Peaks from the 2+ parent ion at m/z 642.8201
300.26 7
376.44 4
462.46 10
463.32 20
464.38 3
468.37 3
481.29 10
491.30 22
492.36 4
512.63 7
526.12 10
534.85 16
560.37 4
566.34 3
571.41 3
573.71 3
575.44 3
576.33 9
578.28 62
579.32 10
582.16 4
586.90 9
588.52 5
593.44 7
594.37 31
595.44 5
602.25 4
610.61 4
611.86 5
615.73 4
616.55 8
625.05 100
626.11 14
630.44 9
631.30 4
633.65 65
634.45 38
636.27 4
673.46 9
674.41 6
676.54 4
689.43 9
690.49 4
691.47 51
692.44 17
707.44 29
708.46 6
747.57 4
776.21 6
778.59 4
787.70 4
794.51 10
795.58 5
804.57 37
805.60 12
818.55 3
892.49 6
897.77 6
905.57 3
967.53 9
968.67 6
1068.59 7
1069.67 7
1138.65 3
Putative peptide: DTTYILSDTQK
Match confidence: confident, 99%
Alternatives: -
Modifications: none; Calculated mass: 1283.6245 Da; Error: +0.9 ppm; Matched intensity: 61%; Bonds covered: 8 of 10; Precursor neutral mass: 1283.626 Da; Stretches of unproven order: D1-T2, T9-Q10
What each peak is: {"300.26": "b3-H2O", "376.44": "y3", "463.32": "b4-H2O", "464.38": "b4-H2O 13C", "481.29": "b4", "491.30": "y4", "492.36": "y4 13C", "534.85": "y9²⁺", "560.37": "y5-H2O", "566.34": "a5", "576.33": "b5-H2O", "578.28": "y5", "579.32": "y5 13C", "594.37": "b5", "595.44": "b5 13C", "633.65": "prec-H2O²⁺", "673.46": "y6-H2O", "689.43": "b6-H2O", "690.49": "b6-H2O 13C", "691.47": "y6", "692.44": "y6 13C", "707.44": "b6", "708.46": "b6 13C", "794.51": "b7", "795.58": "b7 13C", "804.57": "y7", "805.60": "y7 13C", "967.53": "y8", "968.67": "y8 13C", "1068.59": "y9", "1138.65": "b10"}

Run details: The study covers Bathymodiolus thermophilus and Bathymodiolus azoricus. The sample: material: gill tissue. Digestion of the proteins employed trypsin. Fragments were measured at unit resolution, so match them within 0.5 m/z.